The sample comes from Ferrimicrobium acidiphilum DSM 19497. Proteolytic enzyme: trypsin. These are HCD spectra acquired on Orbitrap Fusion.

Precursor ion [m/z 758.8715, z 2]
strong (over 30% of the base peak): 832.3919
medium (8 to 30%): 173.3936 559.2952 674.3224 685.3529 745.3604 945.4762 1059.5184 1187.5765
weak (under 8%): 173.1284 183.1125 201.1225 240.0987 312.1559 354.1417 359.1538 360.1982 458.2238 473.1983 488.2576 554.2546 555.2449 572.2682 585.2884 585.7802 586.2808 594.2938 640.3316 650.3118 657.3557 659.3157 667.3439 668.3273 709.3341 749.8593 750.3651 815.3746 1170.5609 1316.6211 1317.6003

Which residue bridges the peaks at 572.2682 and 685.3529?
The observed gap, 113.0847, agrees with the residue mass of leucine or isoleucine (L/I), 113.0841.

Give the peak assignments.
ion	m/z
y3	360.20
y4	488.26
y5	559.30
y6	674.32
y7	745.36
y8	832.39
y9	945.48
y10	1059.52
y11	1187.58
y11^2	594.29
y12	1316.62
y13^2	709.33
b2	201.12
b4	458.22
b5	572.27
b6	685.35
y11-17	1170.56
y11-18^2	585.29
y11-17^2	585.78
b2-18	183.11
b3-18	312.16
b5-18	554.25
b5-17	555.24
b6-18	667.34
b6-17	668.33
a2	173.13
a6	657.36
precursor-18^2	749.86
precursor-17^2	750.37
internal-TEQ	359.15
internal-TEQN	473.20
y11-17^2 M+1	586.28

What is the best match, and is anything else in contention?
VTEQNISADAQANR (prob. 99%)